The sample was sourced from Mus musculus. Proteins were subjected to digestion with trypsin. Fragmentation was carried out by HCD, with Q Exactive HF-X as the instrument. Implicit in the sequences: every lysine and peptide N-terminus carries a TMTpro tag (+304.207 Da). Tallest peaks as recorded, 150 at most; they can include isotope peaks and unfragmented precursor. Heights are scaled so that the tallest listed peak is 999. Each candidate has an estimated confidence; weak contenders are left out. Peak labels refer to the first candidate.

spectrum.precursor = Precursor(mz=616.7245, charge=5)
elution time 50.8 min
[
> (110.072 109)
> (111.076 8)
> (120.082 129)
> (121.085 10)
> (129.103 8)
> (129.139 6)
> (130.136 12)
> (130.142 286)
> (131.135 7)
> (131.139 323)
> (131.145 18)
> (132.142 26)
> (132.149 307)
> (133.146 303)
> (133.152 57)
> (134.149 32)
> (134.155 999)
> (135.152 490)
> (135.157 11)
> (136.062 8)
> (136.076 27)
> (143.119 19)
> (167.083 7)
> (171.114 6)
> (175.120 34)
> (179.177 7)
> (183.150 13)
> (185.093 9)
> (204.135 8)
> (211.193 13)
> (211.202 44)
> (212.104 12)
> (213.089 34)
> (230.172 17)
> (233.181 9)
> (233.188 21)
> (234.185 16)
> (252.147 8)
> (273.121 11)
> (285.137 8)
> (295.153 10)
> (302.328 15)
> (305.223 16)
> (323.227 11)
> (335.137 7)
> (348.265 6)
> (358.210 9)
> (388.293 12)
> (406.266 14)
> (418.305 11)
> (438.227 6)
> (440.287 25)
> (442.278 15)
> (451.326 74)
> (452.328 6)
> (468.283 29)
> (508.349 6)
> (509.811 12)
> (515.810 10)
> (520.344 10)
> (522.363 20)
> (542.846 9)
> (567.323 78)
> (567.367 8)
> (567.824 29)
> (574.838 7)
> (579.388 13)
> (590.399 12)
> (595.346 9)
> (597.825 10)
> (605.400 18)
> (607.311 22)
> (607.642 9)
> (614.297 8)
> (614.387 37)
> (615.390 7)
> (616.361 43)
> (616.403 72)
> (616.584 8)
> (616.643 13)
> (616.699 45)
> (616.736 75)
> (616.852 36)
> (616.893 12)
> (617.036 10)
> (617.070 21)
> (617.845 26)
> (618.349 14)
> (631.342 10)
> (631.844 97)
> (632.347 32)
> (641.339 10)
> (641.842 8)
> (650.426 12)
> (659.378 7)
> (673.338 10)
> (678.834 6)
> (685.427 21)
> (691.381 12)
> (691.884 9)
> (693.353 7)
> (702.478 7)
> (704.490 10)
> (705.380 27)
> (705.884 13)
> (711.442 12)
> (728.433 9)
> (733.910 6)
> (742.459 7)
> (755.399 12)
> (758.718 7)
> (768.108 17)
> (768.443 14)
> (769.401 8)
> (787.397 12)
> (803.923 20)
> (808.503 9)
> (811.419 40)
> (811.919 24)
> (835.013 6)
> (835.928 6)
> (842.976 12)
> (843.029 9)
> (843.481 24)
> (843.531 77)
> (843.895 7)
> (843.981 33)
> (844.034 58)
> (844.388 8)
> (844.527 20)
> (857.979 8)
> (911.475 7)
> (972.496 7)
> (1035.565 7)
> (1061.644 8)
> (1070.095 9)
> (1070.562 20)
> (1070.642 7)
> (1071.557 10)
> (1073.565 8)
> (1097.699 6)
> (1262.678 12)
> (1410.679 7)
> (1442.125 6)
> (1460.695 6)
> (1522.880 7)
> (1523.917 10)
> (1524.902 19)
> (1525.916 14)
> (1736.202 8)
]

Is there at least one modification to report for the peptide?
Yes. To be listed: oxidation on M19.

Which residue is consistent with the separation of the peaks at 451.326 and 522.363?
A difference of 71.037 is observed; it matches alanine (A), residue mass 71.037.

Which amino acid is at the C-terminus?
Lysine (K)

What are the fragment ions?
110.072 (H immonium) | 111.076 (H immonium 13C) | 120.082 (F immonium) | 121.085 (F immonium 13C) | 129.139 (reporter) | 130.136 (reporter) | 130.142 (reporter) | 131.135 (reporter) | 131.139 (reporter) | 131.145 (reporter) | 132.142 (reporter) | 132.149 (reporter) | 133.146 (reporter) | 133.152 (reporter) | 134.149 (reporter) | 134.155 (reporter) | 135.152 (reporter) | 135.157 (reporter) | 418.305 (b1) | 451.326 (y1) | 452.328 (y1 13C) | 509.811 (b6^2+) | 522.363 (y2) | 567.323 (b7^2+) | 567.824 (b7^2+ 13C) | 605.400 (y3-CH4SO) | 631.844 (b8^2+) | 632.347 (b8^2+ 13C) | 641.339 (y9-CH4SO^2+) | 641.842 (y9-CH4SO^2+ 13C) | 673.338 (y9^2+) | 705.380 (b9^2+) | 705.884 (b9^2+ 13C) | 742.459 (y4-CH4SO) | 755.399 (y11-CH4SO^2+) | 758.718 (b17^3+) | 787.397 (y11^2+) | 803.923 (y12-CH4SO^2+) | 811.419 (b11^2+) | 811.919 (b11^2+ 13C) | 835.928 (y12^2+) | 911.475 (b13^2+) | 1262.678 (b8)

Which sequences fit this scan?
  LRFPAEDEFPDLSSHNNHM(+15.99)AK, 0.99

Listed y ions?
y1, y2, y9, y11 and y12.